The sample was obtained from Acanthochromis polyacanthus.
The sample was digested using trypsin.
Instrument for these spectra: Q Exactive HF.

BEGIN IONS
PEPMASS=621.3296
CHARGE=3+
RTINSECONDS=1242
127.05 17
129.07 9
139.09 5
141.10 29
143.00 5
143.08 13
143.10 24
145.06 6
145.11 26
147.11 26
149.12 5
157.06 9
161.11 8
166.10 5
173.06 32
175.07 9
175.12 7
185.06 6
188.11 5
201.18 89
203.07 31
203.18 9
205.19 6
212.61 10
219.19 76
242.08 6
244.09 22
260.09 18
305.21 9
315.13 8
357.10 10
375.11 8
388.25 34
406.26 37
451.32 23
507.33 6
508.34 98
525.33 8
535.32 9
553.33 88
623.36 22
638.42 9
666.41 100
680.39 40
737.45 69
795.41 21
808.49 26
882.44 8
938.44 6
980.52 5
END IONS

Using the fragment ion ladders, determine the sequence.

With a charge of 3+, the precursor at m/z 621.3296 amounts to 1860.967 Da as a neutral molecule.

y series (read from the C-terminus; start 19.018, water plus a proton):
y1 451.32: +432.30 = K(+304.21)
y2 508.34: +57.02 = G
y3 623.36: +115.02 = D
y4 680.39: +57.03 = G
y5 795.41: +115.02 = D
y6 882.44: +87.03 = S
Spacing between the final y ion and MH+: 979.53 = a gap (residues unknown)

b ladder from the N-terminus, baseline proton = 1.007:
b1 406.26: +405.25 = T with the terminal +304.21
b2 553.33: +147.07 = F
b3 666.41: +113.08 = L/I
b4 737.45: +71.04 = A
b5 808.49: +71.04 = A

Across the two ladders, b 808.49 to the complement of y 882.44: 172.05 = a mass that would fit D + G

What the steps support is [+304.2054]-TFLAA<172.05>SDGDGK[+304.2054]; they leave the rest open. Any L could be I.

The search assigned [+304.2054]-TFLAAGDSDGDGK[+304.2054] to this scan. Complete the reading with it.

The gap of 172.05 is GD, calculated 172.048.
Its calculated mass is 1860.968 Da, and the precursor gives 1860.967.

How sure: 0.99
Labelled peaks:
ion	m/z
int AG	129.07
int AA	143.08
int GD-CO	145.06
int GD	173.06
int DS-CO	175.07
int DS-H2O	185.06
int DS	203.07
int GDS-H2O	242.08
int AGD	244.09
int GDS	260.09
tag ion	305.21
int AAGD	315.13
int GDSD	375.11
b1	406.26
y1	451.32
y2	508.34
a2	525.33
b2-H2O	535.32
b2	553.33
y3	623.36
a3	638.42
b3	666.41
y4	680.39
b4	737.45
y5	795.41
b5	808.49
y6	882.44